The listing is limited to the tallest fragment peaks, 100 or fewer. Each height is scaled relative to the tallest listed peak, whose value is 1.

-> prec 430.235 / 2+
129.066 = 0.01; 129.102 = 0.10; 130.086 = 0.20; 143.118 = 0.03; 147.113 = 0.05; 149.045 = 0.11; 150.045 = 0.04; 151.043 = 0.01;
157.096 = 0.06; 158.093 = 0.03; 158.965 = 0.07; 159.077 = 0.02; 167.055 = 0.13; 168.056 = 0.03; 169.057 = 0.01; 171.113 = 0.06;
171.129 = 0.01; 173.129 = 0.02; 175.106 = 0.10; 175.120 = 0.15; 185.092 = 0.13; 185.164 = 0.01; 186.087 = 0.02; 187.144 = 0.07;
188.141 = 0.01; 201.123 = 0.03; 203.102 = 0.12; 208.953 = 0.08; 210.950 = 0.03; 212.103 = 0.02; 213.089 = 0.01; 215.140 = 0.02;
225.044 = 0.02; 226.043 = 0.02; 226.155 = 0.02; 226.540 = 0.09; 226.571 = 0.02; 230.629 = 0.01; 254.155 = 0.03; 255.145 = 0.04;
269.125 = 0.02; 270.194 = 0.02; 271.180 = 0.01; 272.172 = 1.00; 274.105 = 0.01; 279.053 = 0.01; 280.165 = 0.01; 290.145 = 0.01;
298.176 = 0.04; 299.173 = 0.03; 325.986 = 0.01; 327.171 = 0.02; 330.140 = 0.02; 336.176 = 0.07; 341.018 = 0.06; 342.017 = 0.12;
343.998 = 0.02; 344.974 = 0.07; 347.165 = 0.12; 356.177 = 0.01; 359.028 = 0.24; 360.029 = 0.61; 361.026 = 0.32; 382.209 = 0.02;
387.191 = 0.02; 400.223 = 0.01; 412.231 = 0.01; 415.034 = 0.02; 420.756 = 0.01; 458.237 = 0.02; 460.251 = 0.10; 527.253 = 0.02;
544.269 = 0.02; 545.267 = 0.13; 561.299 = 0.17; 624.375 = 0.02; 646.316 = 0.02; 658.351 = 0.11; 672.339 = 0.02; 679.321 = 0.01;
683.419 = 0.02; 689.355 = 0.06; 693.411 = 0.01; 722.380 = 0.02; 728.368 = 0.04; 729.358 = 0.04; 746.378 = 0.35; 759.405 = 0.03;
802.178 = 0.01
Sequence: IGQTIGDR 0.75 or LGQTIGDR 0.25
Precursor neutral mass: 858.455 Da
Fragment annotation (top candidate): 143.118: a2, 158.093: y1-17, 171.113: b2, 175.120: y1, 230.629: y4^2, 271.180: a3, 290.145: y2, 299.173: b3, 330.140: y3-17, 336.176: y6-18^2, 347.165: y3, 382.209: b4-18, 400.223: b4, 460.251: y4, 544.269: y5-17, 561.299: y5, 672.339: y6-17, 689.355: y6, 728.368: y7-18, 729.358: y7-17, 746.378: y7

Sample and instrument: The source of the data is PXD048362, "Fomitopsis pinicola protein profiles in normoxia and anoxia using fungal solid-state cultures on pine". The analysed material came from Fomitopsis pinicola. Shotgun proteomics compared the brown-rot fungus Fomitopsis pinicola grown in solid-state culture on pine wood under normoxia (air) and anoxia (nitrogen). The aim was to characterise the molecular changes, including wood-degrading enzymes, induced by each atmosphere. Enzymatic digestion was performed using trypsin. Instrument = Orbitrap Exploris 480.